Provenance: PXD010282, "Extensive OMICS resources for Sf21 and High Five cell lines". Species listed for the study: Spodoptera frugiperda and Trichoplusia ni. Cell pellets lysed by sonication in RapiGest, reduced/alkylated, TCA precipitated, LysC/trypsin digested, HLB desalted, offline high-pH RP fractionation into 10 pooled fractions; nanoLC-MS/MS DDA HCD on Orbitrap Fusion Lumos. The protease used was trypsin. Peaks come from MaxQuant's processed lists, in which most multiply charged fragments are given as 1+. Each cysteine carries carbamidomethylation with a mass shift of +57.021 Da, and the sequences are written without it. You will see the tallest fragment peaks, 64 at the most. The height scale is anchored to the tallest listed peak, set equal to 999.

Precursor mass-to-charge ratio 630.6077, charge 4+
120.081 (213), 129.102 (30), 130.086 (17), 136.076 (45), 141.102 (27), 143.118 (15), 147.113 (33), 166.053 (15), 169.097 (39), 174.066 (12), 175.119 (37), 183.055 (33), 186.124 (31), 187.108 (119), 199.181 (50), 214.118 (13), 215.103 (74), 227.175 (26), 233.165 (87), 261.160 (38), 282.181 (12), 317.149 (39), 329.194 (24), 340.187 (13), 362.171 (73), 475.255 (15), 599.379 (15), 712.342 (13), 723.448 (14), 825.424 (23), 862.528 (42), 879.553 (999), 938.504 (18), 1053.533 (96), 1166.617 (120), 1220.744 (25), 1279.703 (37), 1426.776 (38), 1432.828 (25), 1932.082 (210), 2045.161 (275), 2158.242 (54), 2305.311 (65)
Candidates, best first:
1) N(+0.98)VFIIGATNRPDIIDPAILRPGR	fairly high, 85%
2) something else	very low, 15%
Theoretical neutral mass: 2518.4020 Da | Error: -0.1 ppm | Stretches of unproven order: N1-V2, G6-R10, P11-D12, I13-D15, P16-R20, P21-G22
Marked peaks:
ion	m/z
y1	175.119
y3	329.194
y8	879.553
y11	1220.744
y13	1432.828
y18	1932.082
y19	2045.161
y20	2158.242
y21	2305.311
b2	215.103
b3	362.171
b4	475.255
y8-NH3	862.528
a2	187.108
int(PA-CO)	141.102
int(PA)	169.097
int(II-CO)	199.181
int(II)	227.175
int(FI-CO)	233.165
int(FI)	261.160
int(PAI)	282.181
Imm-F	120.081